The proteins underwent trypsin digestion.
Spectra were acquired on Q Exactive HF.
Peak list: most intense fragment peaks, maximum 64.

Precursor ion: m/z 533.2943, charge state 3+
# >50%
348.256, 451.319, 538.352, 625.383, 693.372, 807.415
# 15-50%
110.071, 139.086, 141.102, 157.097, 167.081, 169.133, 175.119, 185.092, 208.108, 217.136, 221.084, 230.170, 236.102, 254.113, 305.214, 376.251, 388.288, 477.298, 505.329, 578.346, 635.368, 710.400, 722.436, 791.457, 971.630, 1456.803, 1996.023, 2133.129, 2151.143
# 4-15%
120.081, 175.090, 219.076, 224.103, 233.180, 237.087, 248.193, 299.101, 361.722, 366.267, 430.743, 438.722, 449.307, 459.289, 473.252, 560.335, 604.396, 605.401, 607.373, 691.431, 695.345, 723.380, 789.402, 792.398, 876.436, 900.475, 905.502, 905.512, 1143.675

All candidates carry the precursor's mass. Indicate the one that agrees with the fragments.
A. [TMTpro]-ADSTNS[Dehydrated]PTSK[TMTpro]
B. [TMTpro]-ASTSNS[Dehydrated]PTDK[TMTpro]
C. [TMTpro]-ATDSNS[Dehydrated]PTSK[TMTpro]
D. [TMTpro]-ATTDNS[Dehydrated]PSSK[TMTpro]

Option D, [TMTpro]-ATTDNS[Dehydrated]PSSK[TMTpro]. Count the b and y ions that match: 3 for A, 2 for B, 4 for C and 13 for D.

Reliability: highly likely, 90%
Assigned peaks: 139.09 (int(S[Dehydrated]P-CO)) | 157.10 (int(PS-CO)) | 167.08 (int(S[Dehydrated]P)) | 185.09 (int(PS)) | 236.10 (int(S[Dehydrated]PS-H2O)) | 254.11 (int(S[Dehydrated]PS)) | 299.10 (int(DNS[Dehydrated])) | 305.21 (whole tag) | 348.26 (a1) | 361.72 (y4 2+) | 376.25 (b1) | 449.31 (a2) | 451.32 (y1) | 459.29 (b2-H2O) | 477.30 (b2) | 538.35 (y2) | 560.34 (b3-H2O) | 578.35 (b3) | 607.37 (y3-H2O) | 625.38 (y3) | 693.37 (b4) | 722.44 (y4) | 789.40 (b5-H2O) | 791.46 (y5) | 807.42 (b5) | 876.44 (b6) | 905.50 (y6)